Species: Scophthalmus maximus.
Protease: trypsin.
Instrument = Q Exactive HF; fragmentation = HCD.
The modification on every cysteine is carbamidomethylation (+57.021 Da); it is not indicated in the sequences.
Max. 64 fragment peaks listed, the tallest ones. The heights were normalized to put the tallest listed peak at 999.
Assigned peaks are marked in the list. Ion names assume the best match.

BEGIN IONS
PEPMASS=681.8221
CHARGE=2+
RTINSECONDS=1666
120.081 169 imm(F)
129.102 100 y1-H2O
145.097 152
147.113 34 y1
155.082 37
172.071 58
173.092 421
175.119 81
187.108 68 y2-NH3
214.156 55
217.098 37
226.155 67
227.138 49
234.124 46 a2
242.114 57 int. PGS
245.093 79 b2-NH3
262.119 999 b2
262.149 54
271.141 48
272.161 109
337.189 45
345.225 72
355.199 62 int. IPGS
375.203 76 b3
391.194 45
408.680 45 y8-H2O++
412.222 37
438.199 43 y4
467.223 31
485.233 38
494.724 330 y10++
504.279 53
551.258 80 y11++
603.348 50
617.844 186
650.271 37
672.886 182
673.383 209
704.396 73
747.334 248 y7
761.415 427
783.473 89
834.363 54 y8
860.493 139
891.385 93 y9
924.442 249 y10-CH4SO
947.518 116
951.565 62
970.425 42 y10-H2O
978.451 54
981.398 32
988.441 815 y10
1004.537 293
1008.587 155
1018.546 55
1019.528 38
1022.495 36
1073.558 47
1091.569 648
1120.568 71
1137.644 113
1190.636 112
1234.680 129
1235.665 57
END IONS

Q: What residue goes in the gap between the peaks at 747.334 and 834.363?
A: The observed gap, 87.029, agrees with the residue mass of serine (S), 87.032.

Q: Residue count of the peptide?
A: 13 residues.

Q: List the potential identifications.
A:
* FNIPGSPPDSM(ox)GK, 0.99
Likely co-fragmented peptide: TAVSGSVGTVLESR, charge 2, m/z 681.86; its peaks: b2 173.092, y1 175.119, y2 262.149, b3 272.161, y3 391.194, y4 504.279, y5 603.348, y6 704.396, y7 761.415, y9 947.518, y10 1004.537, y11 1091.569, y12 1190.636